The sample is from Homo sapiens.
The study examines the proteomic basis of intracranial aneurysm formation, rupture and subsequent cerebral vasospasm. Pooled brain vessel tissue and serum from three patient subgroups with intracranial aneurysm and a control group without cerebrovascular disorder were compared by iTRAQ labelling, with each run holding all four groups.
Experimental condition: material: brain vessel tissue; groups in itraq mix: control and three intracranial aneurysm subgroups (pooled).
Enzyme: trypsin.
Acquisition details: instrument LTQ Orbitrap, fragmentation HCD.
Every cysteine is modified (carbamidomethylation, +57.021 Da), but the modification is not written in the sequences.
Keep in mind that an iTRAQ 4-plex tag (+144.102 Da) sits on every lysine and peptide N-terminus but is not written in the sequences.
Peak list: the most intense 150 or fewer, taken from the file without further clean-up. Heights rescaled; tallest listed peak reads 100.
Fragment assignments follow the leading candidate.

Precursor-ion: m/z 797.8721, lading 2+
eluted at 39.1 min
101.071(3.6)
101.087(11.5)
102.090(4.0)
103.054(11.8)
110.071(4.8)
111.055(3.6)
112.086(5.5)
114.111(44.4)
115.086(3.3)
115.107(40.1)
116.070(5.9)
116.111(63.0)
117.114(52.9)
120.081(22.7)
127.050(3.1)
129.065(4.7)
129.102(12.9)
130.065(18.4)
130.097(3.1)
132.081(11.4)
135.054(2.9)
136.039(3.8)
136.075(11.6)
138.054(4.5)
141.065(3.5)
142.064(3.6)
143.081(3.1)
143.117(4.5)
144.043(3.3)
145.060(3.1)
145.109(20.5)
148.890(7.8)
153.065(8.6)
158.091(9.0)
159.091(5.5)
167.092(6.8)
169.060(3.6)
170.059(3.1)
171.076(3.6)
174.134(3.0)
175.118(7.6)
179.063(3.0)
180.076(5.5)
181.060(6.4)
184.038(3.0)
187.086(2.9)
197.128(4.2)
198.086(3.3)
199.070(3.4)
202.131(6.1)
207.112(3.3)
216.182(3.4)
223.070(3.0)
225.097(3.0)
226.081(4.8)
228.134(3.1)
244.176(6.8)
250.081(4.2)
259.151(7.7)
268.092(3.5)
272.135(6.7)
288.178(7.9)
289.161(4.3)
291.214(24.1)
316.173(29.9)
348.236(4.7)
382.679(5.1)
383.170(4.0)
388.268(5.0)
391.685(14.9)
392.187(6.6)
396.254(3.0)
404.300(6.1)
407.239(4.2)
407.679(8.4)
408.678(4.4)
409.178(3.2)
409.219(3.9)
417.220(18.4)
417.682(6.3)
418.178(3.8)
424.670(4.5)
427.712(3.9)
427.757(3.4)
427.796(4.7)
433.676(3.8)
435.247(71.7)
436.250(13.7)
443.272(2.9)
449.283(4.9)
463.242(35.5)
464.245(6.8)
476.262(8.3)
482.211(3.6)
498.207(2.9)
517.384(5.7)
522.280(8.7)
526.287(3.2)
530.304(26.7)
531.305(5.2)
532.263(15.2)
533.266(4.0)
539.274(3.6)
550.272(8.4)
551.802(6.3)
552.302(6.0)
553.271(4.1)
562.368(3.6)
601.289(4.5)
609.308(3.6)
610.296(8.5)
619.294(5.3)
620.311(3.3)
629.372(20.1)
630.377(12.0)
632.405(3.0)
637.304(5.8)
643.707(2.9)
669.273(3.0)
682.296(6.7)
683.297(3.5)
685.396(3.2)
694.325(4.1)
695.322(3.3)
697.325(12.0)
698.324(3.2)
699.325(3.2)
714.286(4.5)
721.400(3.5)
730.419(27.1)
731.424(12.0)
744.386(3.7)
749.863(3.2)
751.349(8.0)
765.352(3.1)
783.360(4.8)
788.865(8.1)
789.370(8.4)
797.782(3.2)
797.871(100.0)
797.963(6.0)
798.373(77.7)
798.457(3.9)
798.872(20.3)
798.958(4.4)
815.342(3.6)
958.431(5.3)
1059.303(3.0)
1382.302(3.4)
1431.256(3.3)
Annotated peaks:
175.118,y1 +R
409.219,y3 +FS
553.271,y5 +GS
610.296,y6 +G
697.325,y7 +S
958.431,y10 +GGF
202.131,b1 +G
259.151,b2 +G
316.173,b3 +G
463.242,b4 +F
550.272,b5 +S
637.304,b6 +S
694.325,b7 +G
751.349,b8 +G
158.091,y1-NH3
532.263,b5-H2O
619.294,b6-H2O
174.134,a1
288.178,a3
435.247,a4
522.280,a5
609.308,a6
788.865,p-H2O 2+
797.871,p 2+
112.086,imm R-NH3
120.081,imm F
145.109,tag ion
114.111,tag reporter
115.107,tag reporter
116.111,tag reporter
117.114,tag reporter
436.250,a4 isotope
464.245,b4 isotope
533.266,b5-H2O isotope
698.324,y7 isotope
789.370,p-H2O 2+ isotope
798.373,p 2+ isotope
798.872,p 2+ 2nd isotope
Putative peptide: GGGFSSGGFSGGSFSR - 99%
Calculated monoisotopic mass: 1593.7294 Da
Precursor error: +0.2 ppm
Explained intensity: 54%
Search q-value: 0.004
Protein: Keratin, type I cytoskeletal 10 (KRT10, P13645)
Location: 44-59
Protein's organism: Homo sapiens